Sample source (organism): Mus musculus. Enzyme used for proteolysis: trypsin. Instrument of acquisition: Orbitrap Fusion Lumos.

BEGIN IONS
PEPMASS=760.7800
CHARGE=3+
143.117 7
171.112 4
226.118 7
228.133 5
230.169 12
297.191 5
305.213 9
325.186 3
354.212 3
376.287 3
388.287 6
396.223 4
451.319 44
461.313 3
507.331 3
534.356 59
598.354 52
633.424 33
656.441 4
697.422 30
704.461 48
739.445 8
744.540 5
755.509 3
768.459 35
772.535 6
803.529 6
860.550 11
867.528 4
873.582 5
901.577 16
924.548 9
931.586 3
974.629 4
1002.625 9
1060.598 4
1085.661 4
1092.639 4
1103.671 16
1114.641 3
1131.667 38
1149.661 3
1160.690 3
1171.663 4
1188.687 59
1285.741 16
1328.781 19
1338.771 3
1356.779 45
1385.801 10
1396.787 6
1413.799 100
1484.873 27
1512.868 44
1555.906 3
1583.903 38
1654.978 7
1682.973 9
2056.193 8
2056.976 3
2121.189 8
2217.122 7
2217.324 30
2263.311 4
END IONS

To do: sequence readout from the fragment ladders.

The precursor has m/z 760.7800 and charge 3+, which gives a neutral mass of 2279.318 Da.

Start at 19.018 (water plus a proton) and follow the y series from the C-terminus:
y1 451.319: +432.301 = K(+304.21)
y2 598.354: +147.035 = M(+15.99)
y3 697.422: +99.068 = V
y4 768.459: +71.037 = A
y5 867.528: +99.069 = V
y6 924.548: +57.020 = G
y8 1092.639: +168.091 = a gap consistent with A + P
y9 1149.661: +57.022 = G
From the end of the y ladder to the whole peptide (MH+): 1130.66 = unidentified residues

For the b series, read from the N-terminus and start from a proton (1.007):
b1 461.313: +460.306 = R with the terminal +304.21
b(n) 772.535: +311.222 = unidentified residues
b(n) 901.577: +129.042 = E
b(n) 1002.625: +101.048 = T
b(n) 1131.667: +129.042 = E
b(n) 1188.687: +57.020 = G
b(n) 1285.741: +97.054 = P
b(n) 1356.779: +71.038 = A
b(n) 1413.799: +57.020 = G
b(n) 1512.868: +99.069 = V
b(n) 1583.903: +71.035 = A
b(n) 1682.973: +99.070 = V
From the final b ion to the whole peptide (MH+ minus water): 579.34 = a gap consistent with K(+304.21) + M(+15.99)

Sequence with mass gaps: (tmtpro)-R<311.222>ETEGPAGVAVM(ox)K(tmtpro).

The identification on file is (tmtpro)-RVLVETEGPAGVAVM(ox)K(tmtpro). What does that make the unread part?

VLV weighs 311.221, for the gap of 311.222.
Calculated mass 2279.317 Da; observed 2279.318 Da.

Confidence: near certain
What each peak is:
b11: 1413.80
y2-CH4SO: 534.36
b8: 1188.69
y2: 598.35
y4-CH4SO: 704.46
b10: 1356.78
b12: 1512.87
y1: 451.32
b7: 1131.67
b13: 1583.90
y4: 768.46
y3-CH4SO: 633.42
y3: 697.42
a12: 1484.87
a10: 1328.78
b9: 1285.74
a7: 1103.67
b5: 901.58
y6-CH4SO: 860.55
a11: 1385.80
b6: 1002.63
intact tag: 305.21
y6: 924.55
b14: 1682.97
p-CH4SO+++: 739.45
int GPA: 226.12
a14: 1654.98
int VA-CO: 143.12
b4: 772.54
y5-CH4SO: 803.53
a4: 744.54
int AGV: 228.13
a5: 873.58
y5: 867.53
a6: 974.63
int VA: 171.11
y9-CH4SO: 1085.66
b3-NH3: 656.44
y8: 1092.64
int PAGVA: 396.22
b8-NH3: 1171.66
b4-NH3: 755.51
int PAGV: 325.19
a8: 1160.69
y7-CH4SO: 931.59
y9: 1149.66
b1: 461.31
b7-NH3: 1114.64
a13: 1555.91
b10-H2O: 1338.77